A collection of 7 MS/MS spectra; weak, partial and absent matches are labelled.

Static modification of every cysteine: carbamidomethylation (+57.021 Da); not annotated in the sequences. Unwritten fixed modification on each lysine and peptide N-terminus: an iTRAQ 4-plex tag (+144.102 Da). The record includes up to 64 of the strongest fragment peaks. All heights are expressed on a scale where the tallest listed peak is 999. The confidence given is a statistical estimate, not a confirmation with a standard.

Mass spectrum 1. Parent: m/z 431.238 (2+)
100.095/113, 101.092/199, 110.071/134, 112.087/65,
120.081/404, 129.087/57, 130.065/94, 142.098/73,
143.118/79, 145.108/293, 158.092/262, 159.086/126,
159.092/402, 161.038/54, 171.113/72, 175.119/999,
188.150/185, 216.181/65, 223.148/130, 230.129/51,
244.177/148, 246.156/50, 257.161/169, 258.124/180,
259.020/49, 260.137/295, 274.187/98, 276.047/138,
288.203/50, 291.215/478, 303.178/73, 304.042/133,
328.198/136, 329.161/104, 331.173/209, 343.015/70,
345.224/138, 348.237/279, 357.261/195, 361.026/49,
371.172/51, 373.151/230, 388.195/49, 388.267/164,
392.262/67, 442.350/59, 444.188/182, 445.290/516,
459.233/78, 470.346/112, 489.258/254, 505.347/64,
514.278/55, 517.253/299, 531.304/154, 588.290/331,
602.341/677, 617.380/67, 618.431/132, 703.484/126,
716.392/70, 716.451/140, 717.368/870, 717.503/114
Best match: not identified
Neutral mass: 860.461 Da

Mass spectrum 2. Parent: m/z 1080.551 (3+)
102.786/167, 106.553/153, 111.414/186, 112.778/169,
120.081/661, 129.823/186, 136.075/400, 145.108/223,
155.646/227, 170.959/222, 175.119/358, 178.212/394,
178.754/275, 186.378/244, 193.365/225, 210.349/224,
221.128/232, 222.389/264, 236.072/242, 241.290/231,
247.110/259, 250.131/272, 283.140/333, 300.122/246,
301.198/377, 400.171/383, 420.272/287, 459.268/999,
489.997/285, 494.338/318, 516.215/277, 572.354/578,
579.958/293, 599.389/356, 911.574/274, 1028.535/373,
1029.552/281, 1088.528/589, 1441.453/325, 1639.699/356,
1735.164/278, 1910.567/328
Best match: none found
Neutral mass: 3238.631 Da

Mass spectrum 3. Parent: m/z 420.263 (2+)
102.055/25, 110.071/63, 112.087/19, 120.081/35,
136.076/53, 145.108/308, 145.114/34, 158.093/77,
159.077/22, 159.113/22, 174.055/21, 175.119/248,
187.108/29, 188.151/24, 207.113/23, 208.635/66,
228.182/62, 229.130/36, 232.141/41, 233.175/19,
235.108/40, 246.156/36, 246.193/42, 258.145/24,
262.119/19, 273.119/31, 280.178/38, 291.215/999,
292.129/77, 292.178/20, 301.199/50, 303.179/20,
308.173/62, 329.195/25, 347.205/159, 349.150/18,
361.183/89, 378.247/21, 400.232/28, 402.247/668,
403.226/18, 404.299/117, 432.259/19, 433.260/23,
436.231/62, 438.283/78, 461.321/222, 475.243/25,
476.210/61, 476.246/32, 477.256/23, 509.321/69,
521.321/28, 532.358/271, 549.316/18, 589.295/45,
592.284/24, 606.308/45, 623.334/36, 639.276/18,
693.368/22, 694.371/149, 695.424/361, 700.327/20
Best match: PPVAGVR [0.30]; alternatively anything else [0.70]
Neutral mass: 838.511 Da
Interpreted peaks: 112.087 (Imm-R-NH3), 145.108 (tag ion), 158.093 (y1-NH3), 175.119 (y1), 402.247 (y4), 438.283 (b3), 509.321 (b4)

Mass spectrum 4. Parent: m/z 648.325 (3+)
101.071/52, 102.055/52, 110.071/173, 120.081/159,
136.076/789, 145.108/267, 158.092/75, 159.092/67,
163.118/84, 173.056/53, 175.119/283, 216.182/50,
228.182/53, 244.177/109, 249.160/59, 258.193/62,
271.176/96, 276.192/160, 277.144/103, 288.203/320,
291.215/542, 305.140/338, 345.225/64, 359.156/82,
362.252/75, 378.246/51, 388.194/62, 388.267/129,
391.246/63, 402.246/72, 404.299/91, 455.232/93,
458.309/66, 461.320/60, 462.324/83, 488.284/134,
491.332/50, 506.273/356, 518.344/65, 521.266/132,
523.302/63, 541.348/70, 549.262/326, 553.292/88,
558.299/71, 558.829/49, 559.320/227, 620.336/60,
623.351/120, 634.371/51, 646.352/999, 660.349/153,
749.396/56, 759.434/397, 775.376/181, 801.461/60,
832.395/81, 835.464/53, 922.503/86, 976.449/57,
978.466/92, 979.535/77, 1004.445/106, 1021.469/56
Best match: no reliable match
Neutral mass: 1941.953 Da

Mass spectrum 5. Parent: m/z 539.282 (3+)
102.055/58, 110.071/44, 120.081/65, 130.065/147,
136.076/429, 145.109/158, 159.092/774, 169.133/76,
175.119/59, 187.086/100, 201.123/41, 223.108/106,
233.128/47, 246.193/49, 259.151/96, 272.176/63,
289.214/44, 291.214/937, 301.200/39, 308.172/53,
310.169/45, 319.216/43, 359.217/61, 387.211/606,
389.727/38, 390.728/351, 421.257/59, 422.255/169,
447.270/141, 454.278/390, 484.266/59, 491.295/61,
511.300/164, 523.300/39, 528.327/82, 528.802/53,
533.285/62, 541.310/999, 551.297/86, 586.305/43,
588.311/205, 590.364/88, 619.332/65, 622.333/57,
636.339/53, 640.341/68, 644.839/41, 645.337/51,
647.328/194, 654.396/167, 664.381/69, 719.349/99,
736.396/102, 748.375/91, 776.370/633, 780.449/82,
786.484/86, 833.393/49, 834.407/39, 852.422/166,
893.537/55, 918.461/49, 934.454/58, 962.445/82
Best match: unknown
Neutral mass: 1614.824 Da

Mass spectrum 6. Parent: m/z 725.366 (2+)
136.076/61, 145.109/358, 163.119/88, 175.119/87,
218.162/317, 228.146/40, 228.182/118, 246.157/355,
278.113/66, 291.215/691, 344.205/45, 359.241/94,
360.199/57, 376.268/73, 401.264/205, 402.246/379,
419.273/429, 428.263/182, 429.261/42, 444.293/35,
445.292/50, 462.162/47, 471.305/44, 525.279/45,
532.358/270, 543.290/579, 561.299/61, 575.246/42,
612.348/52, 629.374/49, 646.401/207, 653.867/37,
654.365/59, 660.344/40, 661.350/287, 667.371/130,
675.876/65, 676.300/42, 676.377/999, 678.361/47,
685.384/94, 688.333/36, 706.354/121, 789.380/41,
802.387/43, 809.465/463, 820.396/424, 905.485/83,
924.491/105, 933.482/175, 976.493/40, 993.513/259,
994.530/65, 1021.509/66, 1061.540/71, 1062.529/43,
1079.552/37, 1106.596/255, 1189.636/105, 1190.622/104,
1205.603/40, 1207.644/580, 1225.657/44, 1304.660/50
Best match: no reliable match
Neutral mass: 1448.717 Da

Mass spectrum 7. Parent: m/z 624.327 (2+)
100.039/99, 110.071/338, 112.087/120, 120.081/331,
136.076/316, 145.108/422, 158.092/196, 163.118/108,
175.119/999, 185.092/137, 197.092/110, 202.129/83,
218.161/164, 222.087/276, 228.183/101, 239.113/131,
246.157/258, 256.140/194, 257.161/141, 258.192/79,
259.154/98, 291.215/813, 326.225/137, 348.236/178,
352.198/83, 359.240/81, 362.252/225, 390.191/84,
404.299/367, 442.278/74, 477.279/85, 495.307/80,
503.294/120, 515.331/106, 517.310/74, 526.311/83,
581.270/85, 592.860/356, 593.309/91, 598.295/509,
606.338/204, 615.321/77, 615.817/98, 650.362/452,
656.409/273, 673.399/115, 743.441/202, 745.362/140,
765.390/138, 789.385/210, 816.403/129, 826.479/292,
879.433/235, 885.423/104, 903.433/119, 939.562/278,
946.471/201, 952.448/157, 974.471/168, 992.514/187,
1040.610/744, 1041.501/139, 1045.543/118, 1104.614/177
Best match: LSEAEDNVAR [0.40]; alternatively HNAHGAGNGLR [0.05]; alternatively anything else [0.55]
Neutral mass: 1246.639 Da
Interpreted peaks (top candidate): 112.087 (Imm-R-NH3), 158.092 (y1-NH3), 175.119 (y1), 246.157 (y2), 258.192 (b1), 615.321 (precursor-H2O++), 615.817 (precursor-NH3++), 789.385 (b6), 885.423 (b7-H2O), 903.433 (b7)

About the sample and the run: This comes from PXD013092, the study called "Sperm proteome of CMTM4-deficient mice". Sampled organism(s): Mus musculus. The sample: material: sperm; itraq mix: Cmtm4 knockout and wild type. Digest: trypsin. Instrument = Q Exactive.